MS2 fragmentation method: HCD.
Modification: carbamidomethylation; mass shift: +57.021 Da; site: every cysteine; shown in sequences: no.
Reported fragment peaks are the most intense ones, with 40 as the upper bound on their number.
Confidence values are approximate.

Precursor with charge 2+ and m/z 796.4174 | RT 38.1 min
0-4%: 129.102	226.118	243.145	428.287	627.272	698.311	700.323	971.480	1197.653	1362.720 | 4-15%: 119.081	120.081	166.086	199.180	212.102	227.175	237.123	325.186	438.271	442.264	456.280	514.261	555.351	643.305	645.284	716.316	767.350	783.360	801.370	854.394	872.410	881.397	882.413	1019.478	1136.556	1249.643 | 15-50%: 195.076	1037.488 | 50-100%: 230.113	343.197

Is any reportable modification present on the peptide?
Negative.

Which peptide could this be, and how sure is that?
TQILVGVNKDEGTAF
Estimated confidence: 99%

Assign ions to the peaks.
120.081 -> imm F, 166.086 -> y1+, 199.180 -> int. IL-CO, 212.102 -> b2-H2O+, 227.175 -> int. IL, 230.113 -> b2+, 237.123 -> y2+, 243.145 -> int. NK, 325.186 -> b3-H2O+, 343.197 -> b3+, 428.287 -> a4+, 438.271 -> b4-H2O+, 456.280 -> b4+, 555.351 -> b5+, 767.350 -> y7+, 881.397 -> y8+, 1019.478 -> y10-H2O+, 1037.488 -> y10+, 1136.556 -> y11+, 1197.653 -> b11+, 1249.643 -> y12+, 1362.720 -> y13+

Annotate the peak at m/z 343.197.
At m/z 343.197: b3+, corresponding to the first 3 residues (TQI), charge 1+.

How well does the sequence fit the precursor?
m/z calculated: 796.4199. Resulting error: -3.2 ppm.

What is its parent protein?
Cholinesterase (BCHE, P06276), residues 343 to 357.